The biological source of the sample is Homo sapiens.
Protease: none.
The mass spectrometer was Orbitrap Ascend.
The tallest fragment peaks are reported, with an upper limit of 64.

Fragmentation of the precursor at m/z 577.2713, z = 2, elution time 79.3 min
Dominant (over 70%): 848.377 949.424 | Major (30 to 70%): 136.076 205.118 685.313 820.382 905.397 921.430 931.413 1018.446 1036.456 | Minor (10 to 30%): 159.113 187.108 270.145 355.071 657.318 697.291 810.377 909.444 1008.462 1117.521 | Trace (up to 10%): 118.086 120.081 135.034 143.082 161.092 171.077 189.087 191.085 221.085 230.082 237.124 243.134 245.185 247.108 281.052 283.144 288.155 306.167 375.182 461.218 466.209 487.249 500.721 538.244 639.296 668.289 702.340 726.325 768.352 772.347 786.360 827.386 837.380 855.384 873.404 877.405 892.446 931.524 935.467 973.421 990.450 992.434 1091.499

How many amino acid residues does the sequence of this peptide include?
9 amino acid residues.

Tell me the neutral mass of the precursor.
1152.528 Da [(m/z − 1.00728) × 2].

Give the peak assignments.
- y1, 118.086
- y2, 205.118
- y3, 306.167
- y7, 935.467
- b3, 375.182
- b4, 538.244
- b5, 685.313
- b6, 848.377
- b7, 949.424
- b8, 1036.456
- y2-H2O, 187.108
- y3-H2O, 288.155
- b5-NH3, 668.289
- b7-H2O, 931.413
- b7-H2O^2, 466.209
- b8-H2O, 1018.446
- a2, 191.085
- a5, 657.318
- a6, 820.382
- a7, 921.430
- a8, 1008.462
- internal-TS-CO, 161.092
- internal-TS-H2O, 171.077
- internal-TS, 189.087
- immonium F, 120.081
- immonium Y, 136.076

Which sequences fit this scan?
SMRYFYTSV (high, 99%)

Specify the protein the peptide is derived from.
HLA class I histocompatibility antigen, B alpha chain (HLA-B, P01889), residues 28 to 36.

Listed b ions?
b3, b4, b5, b6, b7 and b8.

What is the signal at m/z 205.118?
The m/z 205.118 peak is y2, meaning the last 2 residues (SV), charge 1+.